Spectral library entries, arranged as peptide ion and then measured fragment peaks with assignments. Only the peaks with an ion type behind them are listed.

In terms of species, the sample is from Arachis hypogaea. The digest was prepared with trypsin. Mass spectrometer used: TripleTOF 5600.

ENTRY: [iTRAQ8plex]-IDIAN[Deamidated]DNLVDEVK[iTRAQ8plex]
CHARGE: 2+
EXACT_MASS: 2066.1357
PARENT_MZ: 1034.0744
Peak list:
418.295; 33% = b1
451.315; 55% = y1
533.323; 100% = b2
550.379; 14% = y2
618.405; 7% = a3
646.409; 35% = b3
661.412; 8% = y3-H2O
679.433; 16% = y3
717.458; 17% = b4
832.478; 21% = b5
947.492; 17% = b6
1025.065; 14% = p-H2O++
1061.515; 8% = b7
1120.658; 10% = y7
1174.604; 7% = b8
1235.670; 8% = y8
1350.684; 7% = y9
1388.697; 13% = b10
1421.729; 11% = y10
$$$$
Probability: 0.99

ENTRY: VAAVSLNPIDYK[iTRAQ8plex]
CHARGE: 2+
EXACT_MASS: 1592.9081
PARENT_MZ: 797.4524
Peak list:
136.075; 12% = Imm-Y
143.118; 19% = a2
171.113; 49% = b2
242.150; 75% = b3
341.217; 17% = b4
410.244; 19% = b5-H2O
541.339; 15% = b6
614.388; 25% = y2
729.418; 28% = y3
842.479; 12% = y4
939.557; 100% = y5
1053.580; 48% = y6
1166.686; 24% = y7
1253.721; 23% = y8
1593.934; 35% = p
$$$$
Probability: 0.99

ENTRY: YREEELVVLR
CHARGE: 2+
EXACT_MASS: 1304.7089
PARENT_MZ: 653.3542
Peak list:
136.075; 7% = Imm-Y
158.091; 1% = y1-NH3
175.119; 10% = y1
271.179; 3% = y2-NH3
288.198; 1% = y2
303.145; 6% = b2-NH3
320.175; 1% = b2
370.242; 1% = y3-NH3
387.273; 1% = y3
486.341; 1% = y4
578.263; 2% = b4
707.308; 6% = b5
728.467; 2% = y6
792.387; 2% = a6
820.382; 5% = b6
857.511; 1% = y7
891.459; 3% = a7
919.462; 6% = b7
968.540; 1% = y8-H2O
986.535; 4% = y8
1018.518; 3% = b8
1103.611; 1% = a9
1125.620; 1% = y9-NH3
1131.588; 1% = b9
1305.718; 100% = p
$$$$
Probability: 0.99